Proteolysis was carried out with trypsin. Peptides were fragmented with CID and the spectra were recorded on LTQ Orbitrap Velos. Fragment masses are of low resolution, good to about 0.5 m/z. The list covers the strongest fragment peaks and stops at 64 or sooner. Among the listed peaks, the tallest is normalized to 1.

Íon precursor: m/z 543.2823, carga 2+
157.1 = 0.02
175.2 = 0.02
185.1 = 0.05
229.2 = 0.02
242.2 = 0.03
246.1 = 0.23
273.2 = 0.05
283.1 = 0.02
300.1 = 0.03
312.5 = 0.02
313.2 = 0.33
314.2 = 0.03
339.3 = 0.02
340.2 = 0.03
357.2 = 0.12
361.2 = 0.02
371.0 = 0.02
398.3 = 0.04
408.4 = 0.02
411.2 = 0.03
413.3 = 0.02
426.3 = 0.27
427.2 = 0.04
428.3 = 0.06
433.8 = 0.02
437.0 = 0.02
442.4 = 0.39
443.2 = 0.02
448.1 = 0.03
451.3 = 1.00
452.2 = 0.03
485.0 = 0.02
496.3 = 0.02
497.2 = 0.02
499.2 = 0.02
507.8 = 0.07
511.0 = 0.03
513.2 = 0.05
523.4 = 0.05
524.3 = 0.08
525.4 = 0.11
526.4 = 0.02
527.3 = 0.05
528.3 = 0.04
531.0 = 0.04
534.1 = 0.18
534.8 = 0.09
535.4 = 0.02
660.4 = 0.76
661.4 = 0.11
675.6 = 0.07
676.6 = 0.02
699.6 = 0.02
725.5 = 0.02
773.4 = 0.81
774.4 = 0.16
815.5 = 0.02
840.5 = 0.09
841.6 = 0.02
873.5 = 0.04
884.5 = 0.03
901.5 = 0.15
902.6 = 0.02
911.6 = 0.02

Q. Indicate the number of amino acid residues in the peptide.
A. 10 residues long.

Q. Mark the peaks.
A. y1 (175.2); y2 (246.1); y3 (361.2); y5++ (273.2); y6 (660.4); y7 (773.4); y8 (901.5); y8++ (451.3); y9++ (507.8); b2 (185.1); b3 (313.2); b4 (426.3); b8 (840.5); y5-H2O (527.3); y8-NH3 (884.5); y8-H2O++ (442.4); b4-H2O (408.4); b5-H2O (523.4); b5-NH3 (524.3); a4 (398.3); parent-H2O++ (534.1); b4 isotope (427.2); y6 isotope (661.4); y7 isotope (774.4); b8 isotope (841.6); y8 isotope (902.6)

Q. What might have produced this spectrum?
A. ALQLDPSDAR (high)

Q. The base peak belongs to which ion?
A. The ion at m/z 451.3 is y8++, corresponding to the last 8 residues (QLDPSDAR), charge 2+.